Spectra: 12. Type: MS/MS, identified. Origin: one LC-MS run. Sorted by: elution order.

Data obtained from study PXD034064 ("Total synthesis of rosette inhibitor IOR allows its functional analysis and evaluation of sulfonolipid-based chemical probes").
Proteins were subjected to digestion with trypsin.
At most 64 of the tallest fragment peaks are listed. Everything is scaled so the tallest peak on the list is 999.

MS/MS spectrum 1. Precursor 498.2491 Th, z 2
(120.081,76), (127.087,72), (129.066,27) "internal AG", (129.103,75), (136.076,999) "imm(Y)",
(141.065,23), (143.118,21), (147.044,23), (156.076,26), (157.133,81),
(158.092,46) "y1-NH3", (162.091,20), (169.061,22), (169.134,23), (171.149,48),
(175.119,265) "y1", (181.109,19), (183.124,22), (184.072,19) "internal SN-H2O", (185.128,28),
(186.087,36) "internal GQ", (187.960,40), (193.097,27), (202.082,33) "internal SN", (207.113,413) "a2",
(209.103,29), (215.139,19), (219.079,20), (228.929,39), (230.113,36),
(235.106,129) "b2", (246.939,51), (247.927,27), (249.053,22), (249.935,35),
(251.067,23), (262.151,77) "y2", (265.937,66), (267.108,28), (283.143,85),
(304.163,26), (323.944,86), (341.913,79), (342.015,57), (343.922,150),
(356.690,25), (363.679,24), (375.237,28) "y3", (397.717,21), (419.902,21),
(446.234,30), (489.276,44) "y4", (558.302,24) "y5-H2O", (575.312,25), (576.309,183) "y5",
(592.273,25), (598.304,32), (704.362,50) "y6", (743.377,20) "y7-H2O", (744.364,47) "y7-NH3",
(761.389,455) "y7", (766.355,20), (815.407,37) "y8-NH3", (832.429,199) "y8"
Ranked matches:
1. YAGQSNISR (confidence 99%)
PTMs: none
Chemical formula: C41H66N14O15
Observed mass: 994.484 Da
Order not shown by the fragments: none

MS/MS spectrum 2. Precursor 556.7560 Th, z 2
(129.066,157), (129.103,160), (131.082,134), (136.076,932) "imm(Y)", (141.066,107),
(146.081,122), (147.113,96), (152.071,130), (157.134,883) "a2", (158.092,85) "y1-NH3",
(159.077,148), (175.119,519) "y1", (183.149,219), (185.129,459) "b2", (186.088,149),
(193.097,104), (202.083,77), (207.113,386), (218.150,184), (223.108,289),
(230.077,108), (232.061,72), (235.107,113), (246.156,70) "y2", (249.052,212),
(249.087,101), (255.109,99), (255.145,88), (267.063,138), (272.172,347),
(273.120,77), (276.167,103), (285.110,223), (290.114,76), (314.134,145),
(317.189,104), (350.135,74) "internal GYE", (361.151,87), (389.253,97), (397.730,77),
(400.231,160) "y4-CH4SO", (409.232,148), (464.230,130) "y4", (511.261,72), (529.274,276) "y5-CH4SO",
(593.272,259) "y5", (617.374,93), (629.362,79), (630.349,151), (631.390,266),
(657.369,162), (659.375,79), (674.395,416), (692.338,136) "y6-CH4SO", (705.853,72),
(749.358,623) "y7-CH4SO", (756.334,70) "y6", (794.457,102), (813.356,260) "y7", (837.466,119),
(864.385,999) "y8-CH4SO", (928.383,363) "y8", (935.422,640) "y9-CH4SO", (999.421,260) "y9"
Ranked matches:
1. IADGYEM[+15.9949]AAR (confidence 99%)
PTMs: oxidation on M7
Chemical formula: C46H73N13O17S
Observed mass: 1111.497 Da
Order not shown by the fragments: M7-A8

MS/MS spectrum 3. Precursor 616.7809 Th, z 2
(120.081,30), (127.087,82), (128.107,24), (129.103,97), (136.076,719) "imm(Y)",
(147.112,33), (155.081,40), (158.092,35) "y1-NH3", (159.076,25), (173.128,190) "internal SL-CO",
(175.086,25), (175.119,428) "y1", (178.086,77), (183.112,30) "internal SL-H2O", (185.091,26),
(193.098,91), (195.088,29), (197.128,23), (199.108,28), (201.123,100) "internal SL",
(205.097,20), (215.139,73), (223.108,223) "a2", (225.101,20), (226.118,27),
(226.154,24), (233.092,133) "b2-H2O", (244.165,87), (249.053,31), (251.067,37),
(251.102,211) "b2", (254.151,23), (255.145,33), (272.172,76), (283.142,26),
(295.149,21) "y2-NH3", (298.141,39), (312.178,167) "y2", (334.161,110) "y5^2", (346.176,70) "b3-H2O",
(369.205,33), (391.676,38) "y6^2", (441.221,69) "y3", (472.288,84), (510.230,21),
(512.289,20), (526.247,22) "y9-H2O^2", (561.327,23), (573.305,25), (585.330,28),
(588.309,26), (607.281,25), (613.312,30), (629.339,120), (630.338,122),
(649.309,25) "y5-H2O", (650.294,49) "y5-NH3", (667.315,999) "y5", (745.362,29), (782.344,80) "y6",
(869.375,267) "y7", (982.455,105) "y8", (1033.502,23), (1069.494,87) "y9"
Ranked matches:
1. YSLSDPEEHR (confidence 99%)
PTMs: none
Chemical formula: C52H77N15O20
Observed mass: 1231.547 Da
Order not shown by the fragments: P6-E7

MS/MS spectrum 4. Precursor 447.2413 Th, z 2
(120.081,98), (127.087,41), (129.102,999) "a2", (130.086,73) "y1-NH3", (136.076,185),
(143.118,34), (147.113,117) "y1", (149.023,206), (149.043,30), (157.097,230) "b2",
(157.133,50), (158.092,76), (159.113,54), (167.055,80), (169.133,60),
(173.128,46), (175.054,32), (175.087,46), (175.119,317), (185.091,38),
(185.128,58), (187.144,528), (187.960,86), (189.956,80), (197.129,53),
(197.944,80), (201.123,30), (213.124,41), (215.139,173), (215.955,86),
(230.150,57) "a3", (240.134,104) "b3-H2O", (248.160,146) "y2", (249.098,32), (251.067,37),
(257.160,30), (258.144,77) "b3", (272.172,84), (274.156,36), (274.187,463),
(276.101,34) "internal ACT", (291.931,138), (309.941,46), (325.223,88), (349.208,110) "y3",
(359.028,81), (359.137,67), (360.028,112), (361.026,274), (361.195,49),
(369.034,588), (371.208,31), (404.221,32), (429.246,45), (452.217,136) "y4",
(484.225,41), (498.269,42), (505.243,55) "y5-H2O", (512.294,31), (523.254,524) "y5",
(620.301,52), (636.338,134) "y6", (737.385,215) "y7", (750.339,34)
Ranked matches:
1. GVTIACTTK (confidence 90%)
Observed mass: 892.468 Da

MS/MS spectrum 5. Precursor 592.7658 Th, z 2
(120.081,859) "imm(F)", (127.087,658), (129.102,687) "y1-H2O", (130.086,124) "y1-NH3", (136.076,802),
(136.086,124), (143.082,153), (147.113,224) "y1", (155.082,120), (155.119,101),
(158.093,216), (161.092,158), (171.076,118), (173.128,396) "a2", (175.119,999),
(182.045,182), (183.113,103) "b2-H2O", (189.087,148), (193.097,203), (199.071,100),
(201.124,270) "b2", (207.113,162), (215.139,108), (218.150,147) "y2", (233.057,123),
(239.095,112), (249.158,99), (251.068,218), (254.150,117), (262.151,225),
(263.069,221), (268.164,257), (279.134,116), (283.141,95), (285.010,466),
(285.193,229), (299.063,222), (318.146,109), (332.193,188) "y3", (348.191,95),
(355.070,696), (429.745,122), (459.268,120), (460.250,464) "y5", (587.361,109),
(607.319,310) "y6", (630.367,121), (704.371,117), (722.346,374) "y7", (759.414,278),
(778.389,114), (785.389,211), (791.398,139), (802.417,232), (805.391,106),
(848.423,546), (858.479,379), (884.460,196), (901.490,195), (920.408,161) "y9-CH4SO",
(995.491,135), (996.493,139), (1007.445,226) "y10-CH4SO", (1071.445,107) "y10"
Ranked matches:
1. LSDM[+15.9949]DFGANAK (confidence 99%)
PTMs: oxidation on M4
Chemical formula: C49H77N13O19S
Observed mass: 1183.517 Da
Order not shown by the fragments: D3-M4, G7-A8
Probably co-isolated: TSFGSLSQNSR [z=2] - 175.119 (y1) | 189.087 (b2) | 262.151 (y2) | 704.371 (y6) | 791.398 (y7) | 848.423 (y8) | 995.491 (y9)

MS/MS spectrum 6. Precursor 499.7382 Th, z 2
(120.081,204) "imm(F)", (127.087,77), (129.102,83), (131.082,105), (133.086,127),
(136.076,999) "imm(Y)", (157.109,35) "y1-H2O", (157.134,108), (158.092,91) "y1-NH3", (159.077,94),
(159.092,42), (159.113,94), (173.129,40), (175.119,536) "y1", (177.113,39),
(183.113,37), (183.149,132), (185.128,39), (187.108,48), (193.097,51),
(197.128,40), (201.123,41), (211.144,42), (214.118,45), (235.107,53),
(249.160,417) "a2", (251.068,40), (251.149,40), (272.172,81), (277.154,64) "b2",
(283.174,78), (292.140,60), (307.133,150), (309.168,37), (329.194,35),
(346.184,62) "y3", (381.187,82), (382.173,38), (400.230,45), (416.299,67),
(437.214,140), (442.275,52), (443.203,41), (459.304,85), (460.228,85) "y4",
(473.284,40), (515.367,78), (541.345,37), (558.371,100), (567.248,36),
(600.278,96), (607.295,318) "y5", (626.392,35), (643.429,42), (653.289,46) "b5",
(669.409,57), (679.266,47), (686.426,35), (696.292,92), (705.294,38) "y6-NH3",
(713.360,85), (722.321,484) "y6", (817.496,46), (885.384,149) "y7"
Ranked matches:
1. LYDFNGNR (confidence 99%)
PTMs: none
Chemical formula: C44H63N13O14
Observed mass: 997.462 Da
Order not shown by the fragments: G6-N7

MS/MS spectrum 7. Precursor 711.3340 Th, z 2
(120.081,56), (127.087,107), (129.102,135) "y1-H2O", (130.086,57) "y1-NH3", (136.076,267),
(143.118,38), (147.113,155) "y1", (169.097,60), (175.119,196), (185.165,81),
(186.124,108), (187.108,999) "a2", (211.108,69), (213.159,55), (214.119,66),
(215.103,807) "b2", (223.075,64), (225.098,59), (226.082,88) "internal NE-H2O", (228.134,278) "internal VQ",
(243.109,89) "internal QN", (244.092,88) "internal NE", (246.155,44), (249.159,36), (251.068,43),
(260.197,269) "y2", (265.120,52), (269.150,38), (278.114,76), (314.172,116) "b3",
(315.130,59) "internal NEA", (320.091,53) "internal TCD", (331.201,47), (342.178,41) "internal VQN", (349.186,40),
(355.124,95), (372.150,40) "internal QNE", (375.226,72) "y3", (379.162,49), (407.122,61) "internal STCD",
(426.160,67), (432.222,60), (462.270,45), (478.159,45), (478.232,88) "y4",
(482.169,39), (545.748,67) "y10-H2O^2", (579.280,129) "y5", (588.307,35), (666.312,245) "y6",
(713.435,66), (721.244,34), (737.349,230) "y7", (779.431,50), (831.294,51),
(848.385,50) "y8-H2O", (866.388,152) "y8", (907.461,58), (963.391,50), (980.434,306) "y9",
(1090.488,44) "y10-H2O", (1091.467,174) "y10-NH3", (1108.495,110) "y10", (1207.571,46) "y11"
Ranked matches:
1. DVVQNEASTCDLK (confidence 90%)
Observed mass: 1420.653 Da

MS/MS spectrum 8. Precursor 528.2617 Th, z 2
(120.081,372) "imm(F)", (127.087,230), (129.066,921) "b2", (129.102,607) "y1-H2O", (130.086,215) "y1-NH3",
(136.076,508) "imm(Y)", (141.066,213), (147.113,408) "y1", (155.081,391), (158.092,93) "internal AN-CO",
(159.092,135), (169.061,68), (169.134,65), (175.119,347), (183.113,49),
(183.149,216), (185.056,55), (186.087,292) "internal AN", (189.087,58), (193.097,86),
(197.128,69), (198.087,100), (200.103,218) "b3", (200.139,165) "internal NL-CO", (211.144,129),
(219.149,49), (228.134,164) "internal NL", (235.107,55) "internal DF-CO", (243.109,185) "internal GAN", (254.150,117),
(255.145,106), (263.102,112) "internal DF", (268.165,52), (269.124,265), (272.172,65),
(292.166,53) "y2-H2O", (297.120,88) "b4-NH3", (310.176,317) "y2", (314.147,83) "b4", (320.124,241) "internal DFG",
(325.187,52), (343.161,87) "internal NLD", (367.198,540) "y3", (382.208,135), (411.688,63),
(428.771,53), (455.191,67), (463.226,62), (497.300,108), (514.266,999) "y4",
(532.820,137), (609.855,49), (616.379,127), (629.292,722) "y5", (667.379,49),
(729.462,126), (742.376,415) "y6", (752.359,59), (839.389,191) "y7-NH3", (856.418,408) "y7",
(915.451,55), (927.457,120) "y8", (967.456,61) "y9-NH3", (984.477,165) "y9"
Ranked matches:
1. AGANLDFGYK (confidence 99%)
PTMs: none
Chemical formula: C48H70N12O15
Observed mass: 1054.509 Da
Order not shown by the fragments: none

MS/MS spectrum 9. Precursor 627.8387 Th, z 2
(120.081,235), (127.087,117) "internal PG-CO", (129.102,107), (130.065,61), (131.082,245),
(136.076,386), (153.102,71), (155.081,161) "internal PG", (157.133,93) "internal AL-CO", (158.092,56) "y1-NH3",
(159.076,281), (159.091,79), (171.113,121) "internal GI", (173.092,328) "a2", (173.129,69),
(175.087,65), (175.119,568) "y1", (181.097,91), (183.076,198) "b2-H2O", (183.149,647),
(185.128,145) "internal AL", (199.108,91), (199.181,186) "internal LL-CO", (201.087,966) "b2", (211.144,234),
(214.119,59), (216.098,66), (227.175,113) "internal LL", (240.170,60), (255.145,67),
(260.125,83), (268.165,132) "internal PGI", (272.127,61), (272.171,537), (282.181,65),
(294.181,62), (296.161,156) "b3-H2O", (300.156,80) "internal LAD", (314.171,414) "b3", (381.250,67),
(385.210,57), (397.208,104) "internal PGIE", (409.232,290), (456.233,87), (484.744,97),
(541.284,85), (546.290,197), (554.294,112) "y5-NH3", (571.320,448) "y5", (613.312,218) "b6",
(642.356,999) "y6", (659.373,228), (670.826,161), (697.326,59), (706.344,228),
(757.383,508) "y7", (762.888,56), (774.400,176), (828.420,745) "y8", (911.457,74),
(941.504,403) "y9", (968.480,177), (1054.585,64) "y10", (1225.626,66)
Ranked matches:
1. EALLADAPGIER (confidence 99%)
PTMs: none
Chemical formula: C54H91N15O19
Observed mass: 1253.663 Da
Order not shown by the fragments: E1-A2, P8-E11

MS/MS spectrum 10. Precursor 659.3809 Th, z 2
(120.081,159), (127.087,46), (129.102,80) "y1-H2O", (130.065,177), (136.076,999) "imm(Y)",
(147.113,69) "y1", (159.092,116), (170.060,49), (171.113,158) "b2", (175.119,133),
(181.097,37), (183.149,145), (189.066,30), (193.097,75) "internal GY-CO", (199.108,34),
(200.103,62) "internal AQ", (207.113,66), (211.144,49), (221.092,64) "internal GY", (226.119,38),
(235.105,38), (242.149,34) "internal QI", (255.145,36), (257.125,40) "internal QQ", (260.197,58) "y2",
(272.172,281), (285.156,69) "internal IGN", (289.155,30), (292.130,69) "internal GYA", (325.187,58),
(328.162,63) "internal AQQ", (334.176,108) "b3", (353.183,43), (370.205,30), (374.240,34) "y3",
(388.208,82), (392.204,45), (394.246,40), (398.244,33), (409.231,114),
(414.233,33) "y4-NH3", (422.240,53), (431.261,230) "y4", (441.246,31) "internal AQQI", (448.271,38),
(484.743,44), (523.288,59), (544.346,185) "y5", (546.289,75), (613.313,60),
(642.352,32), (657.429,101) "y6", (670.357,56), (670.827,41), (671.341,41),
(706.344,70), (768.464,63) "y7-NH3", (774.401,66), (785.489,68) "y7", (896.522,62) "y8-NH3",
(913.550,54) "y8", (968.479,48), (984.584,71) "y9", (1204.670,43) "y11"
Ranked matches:
1. IGYAQQIIGNLK (confidence 99%)
PTMs: none
Chemical formula: C60H100N16O17
Observed mass: 1316.747 Da
Order not shown by the fragments: none

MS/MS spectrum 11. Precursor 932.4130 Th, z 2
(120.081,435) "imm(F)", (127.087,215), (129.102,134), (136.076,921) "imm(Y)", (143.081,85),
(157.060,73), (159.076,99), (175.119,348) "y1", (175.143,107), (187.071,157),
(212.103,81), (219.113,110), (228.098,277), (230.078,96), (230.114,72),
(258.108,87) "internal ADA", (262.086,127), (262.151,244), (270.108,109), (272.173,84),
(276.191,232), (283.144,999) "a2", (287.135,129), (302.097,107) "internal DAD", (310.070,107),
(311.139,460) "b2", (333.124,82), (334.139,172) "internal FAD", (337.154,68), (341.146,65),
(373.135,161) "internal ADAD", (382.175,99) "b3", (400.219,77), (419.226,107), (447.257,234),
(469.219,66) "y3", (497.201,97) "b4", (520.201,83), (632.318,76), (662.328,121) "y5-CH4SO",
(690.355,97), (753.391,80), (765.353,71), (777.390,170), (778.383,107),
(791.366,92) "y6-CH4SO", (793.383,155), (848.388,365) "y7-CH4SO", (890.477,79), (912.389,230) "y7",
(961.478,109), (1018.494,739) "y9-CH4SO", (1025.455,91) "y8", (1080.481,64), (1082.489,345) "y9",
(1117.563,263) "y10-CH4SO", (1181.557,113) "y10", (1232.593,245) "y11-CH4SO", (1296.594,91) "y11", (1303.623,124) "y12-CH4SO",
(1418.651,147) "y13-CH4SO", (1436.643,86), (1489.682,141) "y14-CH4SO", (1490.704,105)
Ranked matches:
1. YFADADVGLGEQEM[+15.9949]FR (confidence 99%)
PTMs: oxidation on M14
Chemical formula: C82H118N20O28S
Observed mass: 1862.811 Da
Order not shown by the fragments: Y1-F2, G10-E13, M14-F15

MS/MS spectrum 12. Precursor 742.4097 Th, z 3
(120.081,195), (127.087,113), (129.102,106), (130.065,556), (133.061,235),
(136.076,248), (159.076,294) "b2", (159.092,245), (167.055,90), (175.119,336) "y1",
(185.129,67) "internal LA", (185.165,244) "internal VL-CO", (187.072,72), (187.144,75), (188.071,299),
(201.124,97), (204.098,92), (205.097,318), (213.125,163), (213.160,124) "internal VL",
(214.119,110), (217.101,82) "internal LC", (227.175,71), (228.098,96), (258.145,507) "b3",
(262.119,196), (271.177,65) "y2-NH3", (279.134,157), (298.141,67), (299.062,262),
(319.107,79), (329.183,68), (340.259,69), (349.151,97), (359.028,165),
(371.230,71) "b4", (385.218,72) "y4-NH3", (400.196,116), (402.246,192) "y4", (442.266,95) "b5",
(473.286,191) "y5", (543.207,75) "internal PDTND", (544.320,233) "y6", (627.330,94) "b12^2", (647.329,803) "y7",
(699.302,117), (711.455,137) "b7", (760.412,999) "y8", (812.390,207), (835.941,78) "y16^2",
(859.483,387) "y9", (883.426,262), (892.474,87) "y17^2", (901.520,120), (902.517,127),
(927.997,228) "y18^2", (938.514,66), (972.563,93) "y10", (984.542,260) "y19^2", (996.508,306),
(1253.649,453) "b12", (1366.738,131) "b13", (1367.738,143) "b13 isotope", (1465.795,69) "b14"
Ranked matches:
1. TGVLAIRPDTNDLVLCAAGGLR (confidence 90%)
Observed mass: 2224.207 Da